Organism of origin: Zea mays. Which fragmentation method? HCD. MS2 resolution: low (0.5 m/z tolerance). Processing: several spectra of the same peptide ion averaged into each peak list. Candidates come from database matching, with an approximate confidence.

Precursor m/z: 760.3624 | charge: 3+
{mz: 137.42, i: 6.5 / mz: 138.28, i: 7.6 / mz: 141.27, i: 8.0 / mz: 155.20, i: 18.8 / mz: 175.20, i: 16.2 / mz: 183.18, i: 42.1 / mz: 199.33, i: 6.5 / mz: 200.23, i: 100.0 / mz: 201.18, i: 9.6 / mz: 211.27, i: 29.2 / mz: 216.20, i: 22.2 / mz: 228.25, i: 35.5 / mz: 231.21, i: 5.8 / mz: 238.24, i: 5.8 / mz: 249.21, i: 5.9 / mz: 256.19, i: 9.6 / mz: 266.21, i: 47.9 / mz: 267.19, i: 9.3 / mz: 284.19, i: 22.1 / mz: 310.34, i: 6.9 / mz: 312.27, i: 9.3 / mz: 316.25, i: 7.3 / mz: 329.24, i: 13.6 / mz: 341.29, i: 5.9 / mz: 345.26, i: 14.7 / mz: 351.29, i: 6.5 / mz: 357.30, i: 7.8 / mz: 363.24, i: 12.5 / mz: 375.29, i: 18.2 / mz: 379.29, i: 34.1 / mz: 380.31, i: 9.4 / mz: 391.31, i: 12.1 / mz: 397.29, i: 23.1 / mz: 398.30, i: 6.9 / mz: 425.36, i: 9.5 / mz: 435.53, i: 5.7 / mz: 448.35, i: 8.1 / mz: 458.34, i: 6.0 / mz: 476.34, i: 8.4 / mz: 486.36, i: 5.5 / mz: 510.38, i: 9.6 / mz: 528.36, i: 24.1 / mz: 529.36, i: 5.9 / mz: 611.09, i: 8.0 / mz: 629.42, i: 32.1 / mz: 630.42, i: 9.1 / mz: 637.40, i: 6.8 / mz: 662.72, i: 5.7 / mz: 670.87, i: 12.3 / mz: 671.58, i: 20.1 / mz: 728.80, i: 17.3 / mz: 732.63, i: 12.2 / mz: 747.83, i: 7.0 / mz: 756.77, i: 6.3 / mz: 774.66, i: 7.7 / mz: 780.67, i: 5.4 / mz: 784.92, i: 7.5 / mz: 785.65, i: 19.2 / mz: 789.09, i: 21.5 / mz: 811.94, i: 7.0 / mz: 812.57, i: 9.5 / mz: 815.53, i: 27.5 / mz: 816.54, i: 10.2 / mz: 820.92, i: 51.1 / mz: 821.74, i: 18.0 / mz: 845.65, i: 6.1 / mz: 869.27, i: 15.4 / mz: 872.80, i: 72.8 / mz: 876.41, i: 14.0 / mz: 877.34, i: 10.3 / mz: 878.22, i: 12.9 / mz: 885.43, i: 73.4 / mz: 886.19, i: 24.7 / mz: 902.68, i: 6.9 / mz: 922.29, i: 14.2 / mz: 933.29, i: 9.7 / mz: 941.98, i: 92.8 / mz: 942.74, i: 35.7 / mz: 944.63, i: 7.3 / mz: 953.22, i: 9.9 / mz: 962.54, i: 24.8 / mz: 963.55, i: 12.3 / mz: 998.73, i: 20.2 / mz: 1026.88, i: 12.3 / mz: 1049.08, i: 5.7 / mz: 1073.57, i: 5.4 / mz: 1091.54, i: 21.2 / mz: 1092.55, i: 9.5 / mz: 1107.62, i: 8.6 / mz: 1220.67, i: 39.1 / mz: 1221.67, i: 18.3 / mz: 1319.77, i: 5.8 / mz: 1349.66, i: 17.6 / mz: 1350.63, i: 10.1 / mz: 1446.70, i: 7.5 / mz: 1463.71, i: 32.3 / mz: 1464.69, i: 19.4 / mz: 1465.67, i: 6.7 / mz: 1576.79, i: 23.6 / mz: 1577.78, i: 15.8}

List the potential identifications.
#1 NLFTNILNEEEFWTHTDR (prob. 0.99)

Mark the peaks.
175.20 y1 +R
391.31 y3 +TD
528.36 y4 +H
629.42 y5 +T
815.53 y6 +W
962.54 y7 +F
1091.54 y8 +E
1220.67 y9 +E
611.09 y9^2
1349.66 y10 +E
1463.71 y11 +N
732.63 y11^2
1576.79 y12 +L
789.09 y12^2
845.65 y13^2 +I
953.22 y15^2 +TN
1026.88 y16^2 +F
228.25 b2 +NL
375.29 b3 +F
476.34 b4 +T
876.41 b14^2
510.38 y4-18
1073.57 y8-18
211.27 b2-17
357.30 b3-18
458.34 b4-18
200.23 a2
448.35 a4
529.36 y4 13C
630.42 y5 13C
963.55 y7 13C
1092.55 y8 13C
1221.67 y9 13C
1350.63 y10 13C
1464.69 y11 13C
1577.78 y12 13C